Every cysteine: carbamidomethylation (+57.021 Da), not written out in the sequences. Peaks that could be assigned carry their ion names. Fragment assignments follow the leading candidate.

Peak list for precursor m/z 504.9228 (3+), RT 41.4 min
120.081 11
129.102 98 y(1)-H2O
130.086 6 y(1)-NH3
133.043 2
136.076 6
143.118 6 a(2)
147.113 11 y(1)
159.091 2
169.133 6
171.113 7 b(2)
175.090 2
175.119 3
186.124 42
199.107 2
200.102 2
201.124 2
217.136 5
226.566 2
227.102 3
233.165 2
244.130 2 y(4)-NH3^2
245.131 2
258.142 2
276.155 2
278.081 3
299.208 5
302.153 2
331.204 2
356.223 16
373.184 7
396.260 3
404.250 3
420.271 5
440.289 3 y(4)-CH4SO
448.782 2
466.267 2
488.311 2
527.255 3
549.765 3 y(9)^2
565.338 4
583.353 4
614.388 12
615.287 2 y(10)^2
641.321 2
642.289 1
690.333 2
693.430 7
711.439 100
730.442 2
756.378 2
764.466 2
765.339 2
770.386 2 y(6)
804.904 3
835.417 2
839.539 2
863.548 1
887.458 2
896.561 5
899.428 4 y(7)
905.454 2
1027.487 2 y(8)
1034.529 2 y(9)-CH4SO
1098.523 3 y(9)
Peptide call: LGLMAQEEHPM[Oxidation]IK
Reliability: fairly confident
Competing matches: n/a
Chemical formula: C65H109N17O20S2; Precursor mass error: -0.7 ppm; Matched intensity: 33%; Bond coverage: 7 of 12; Source protein: Fe-S oxidoreductase (Ferpe_0414, H9UAL1); Protein positions: 52-64; Neutral mass: 1511.747 Da

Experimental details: organism=Fervidobacterium pennivorans DSM 9078. enzyme=trypsin. Note that the instrument was Orbitrap Exploris 480.